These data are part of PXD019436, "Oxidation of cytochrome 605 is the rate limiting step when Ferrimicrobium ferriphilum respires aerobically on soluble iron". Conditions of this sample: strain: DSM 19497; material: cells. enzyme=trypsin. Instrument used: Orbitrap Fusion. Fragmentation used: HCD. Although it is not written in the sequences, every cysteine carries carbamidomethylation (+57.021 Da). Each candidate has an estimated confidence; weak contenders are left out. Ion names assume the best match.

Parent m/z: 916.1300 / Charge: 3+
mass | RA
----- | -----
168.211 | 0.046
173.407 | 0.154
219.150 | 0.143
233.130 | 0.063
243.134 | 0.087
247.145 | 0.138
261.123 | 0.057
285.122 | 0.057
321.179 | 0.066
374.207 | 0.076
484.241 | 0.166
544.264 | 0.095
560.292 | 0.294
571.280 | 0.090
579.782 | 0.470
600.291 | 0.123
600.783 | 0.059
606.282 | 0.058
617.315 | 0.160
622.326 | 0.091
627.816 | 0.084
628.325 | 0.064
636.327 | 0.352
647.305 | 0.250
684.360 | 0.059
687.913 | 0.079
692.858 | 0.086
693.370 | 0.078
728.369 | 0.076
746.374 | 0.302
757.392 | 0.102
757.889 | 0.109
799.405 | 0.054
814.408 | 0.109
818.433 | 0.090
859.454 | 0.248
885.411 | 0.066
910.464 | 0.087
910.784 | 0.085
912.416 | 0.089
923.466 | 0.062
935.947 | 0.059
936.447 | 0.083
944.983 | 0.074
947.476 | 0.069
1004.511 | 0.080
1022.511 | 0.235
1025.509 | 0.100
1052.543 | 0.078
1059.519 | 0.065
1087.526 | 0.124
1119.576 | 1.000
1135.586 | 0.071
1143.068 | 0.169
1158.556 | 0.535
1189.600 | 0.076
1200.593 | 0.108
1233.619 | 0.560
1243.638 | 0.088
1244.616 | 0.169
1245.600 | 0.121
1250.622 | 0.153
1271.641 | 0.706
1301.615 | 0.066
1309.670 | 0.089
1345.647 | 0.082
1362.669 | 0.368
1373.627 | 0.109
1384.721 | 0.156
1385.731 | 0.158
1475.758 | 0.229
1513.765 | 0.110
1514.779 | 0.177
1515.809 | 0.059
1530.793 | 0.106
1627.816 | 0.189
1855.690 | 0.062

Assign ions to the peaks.
1119.576,y9
1271.641,b11
1233.619,y10
1158.556,b10
579.782,b10²⁺
1362.669,y11
636.327,b11²⁺
746.374,y6
560.292,y9²⁺
647.305,y5
859.454,y7
1022.511,y8
1475.758,y12
1627.816,b14
1514.779,b13 iso1
1143.068,y19²⁺
484.241,y4
617.315,y10²⁺
1385.731,b12 iso1
1384.721,b12
1250.622,y21²⁺
219.150,a2
247.145,b2
1087.526,b9
1513.765,b13
814.408,b14²⁺
757.889,b13²⁺ iso1
757.392,b13²⁺
544.264,b9²⁺
1243.638,a11
910.464,precursor-NH3³⁺
243.134,internal LE
692.858,b12²⁺
627.816,b11-NH3²⁺
936.447,b16-NH3²⁺ iso1
1345.647,y11-NH3
1004.511,y8-H2O
728.369,y6-H2O
374.207,internal PYI
321.179,y3
1059.519,a9
233.130,internal PY-CO
684.360,b12-NH3²⁺
935.947,b16-NH3²⁺
261.123,internal PY
799.405,internal PYIVYY

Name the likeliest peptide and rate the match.
FVTNPDRQEAILENPYIVYYSSK (99%)

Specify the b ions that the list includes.
b2, b9, b10, b11, b12, b13 and b14.